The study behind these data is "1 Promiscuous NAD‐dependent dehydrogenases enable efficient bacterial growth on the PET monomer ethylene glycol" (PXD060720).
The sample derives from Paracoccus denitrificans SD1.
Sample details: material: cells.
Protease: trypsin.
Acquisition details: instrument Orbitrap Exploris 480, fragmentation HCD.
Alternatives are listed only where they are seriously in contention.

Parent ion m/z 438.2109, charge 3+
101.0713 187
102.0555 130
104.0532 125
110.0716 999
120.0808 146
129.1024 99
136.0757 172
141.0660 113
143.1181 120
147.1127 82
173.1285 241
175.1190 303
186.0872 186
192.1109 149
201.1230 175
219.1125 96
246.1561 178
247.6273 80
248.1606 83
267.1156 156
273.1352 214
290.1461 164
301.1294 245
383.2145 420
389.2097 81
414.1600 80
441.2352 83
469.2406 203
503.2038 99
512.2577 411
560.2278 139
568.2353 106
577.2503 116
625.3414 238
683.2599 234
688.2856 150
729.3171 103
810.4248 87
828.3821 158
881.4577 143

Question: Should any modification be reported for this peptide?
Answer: No.

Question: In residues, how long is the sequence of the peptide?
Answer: 11 amino acid residues.

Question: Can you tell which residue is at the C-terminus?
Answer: Arginine, symbol R.

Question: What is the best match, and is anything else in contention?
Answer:
1. HYMAGQLEHAR - 99%

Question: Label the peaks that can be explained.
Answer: {"101.0713": "imm Q", "102.0555": "imm E", "104.0532": "imm M", "110.0716": "imm H", "136.0757": "imm Y", "175.1190": "y1+", "186.0872": "internal GQ", "192.1109": "y3++", "246.1561": "y2+", "247.6273": "y4-H2O++", "273.1352": "a2+", "301.1294": "b2+", "383.2145": "y3+", "414.1600": "b3-H2O+", "441.2352": "y8++", "503.2038": "b4+", "512.2577": "y4+", "560.2278": "b5+", "625.3414": "y5+", "688.2856": "b6+", "810.4248": "y7+", "881.4577": "y8+"}

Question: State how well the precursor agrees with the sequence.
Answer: The deviation from the calculated m/z of 438.2120 is -2.6 ppm.

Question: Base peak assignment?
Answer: Identity of m/z 110.0716: imm H - the immonium ion of histidine.

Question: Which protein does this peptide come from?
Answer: L-glutamine synthetase (Pden_4547, A1BAR6), residues 289 to 299.